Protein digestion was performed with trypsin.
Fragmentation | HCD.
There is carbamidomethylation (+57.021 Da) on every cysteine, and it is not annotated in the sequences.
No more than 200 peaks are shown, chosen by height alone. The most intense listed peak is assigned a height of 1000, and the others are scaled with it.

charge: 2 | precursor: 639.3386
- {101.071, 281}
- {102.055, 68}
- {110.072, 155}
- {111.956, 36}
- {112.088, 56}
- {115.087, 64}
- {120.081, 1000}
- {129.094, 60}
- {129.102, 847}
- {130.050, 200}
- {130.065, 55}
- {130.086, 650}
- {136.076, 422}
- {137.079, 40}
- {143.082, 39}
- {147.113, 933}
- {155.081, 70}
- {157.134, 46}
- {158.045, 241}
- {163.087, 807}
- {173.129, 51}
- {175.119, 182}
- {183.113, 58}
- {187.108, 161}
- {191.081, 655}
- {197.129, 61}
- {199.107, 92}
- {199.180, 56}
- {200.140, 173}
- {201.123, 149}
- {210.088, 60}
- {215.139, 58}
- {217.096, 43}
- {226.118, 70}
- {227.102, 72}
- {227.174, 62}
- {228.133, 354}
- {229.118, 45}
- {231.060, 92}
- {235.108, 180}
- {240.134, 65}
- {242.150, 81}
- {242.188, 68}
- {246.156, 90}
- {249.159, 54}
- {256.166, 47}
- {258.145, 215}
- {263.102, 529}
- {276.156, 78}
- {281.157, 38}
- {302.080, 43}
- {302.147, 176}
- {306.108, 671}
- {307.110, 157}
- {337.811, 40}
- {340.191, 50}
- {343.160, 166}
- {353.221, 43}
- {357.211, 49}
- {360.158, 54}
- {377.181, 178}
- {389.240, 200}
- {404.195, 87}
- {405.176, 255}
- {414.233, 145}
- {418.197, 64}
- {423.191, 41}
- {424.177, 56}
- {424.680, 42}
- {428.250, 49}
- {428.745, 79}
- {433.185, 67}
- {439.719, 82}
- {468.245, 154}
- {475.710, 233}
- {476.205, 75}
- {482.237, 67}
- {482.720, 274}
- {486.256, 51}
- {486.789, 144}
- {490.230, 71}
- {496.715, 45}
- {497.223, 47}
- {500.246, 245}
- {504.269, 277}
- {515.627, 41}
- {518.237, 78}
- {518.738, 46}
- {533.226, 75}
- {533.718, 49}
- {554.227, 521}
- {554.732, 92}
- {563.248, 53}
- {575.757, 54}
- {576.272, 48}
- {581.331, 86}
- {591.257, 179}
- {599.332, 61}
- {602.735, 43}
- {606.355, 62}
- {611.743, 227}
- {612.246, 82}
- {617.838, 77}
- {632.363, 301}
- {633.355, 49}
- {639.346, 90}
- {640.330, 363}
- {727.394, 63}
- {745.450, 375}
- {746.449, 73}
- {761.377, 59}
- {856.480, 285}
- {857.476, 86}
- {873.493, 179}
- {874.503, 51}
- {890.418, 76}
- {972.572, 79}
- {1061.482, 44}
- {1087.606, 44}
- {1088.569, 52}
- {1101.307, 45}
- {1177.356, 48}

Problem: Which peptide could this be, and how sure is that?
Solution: [Carbamyl]-FDVQLKDLEK - 99%

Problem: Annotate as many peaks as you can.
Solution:
m/z 147.113: y1 +K
m/z 276.156: y2 +E
m/z 389.240: y3 +L
m/z 504.269: y4 +D
m/z 632.363: y5 +K
m/z 745.450: y6 +L
m/z 873.493: y7 +Q
m/z 972.572: y8 +V
m/z 486.789: y8²⁺
m/z 1087.606: y9 +D
m/z 191.081: b1 +[Carbamyl]-F
m/z 306.108: b2 +D
m/z 405.176: b3 +V
m/z 129.102: y1-H2O
m/z 130.086: y1-NH3
m/z 258.145: y2-H2O
m/z 486.256: y4-H2O
m/z 856.480: y7-NH3
m/z 428.250: y7-H2O²⁺
m/z 428.745: y7-NH3²⁺
m/z 163.087: a1
m/z 377.181: a3
m/z 200.140: internal VQ-CO
m/z 201.123: internal DL-CO
m/z 228.133: internal VQ
m/z 229.118: internal DL
m/z 242.150: internal QL
m/z 242.188: internal LK
m/z 343.160: internal DVQ
m/z 357.211: internal LKD
m/z 101.071: Imm-Q
m/z 102.055: Imm-E
m/z 120.081: Imm-F
m/z 307.110: b2 iso1
m/z 746.449: y6 iso1
m/z 857.476: y7-NH3 iso1
m/z 874.503: y7 iso1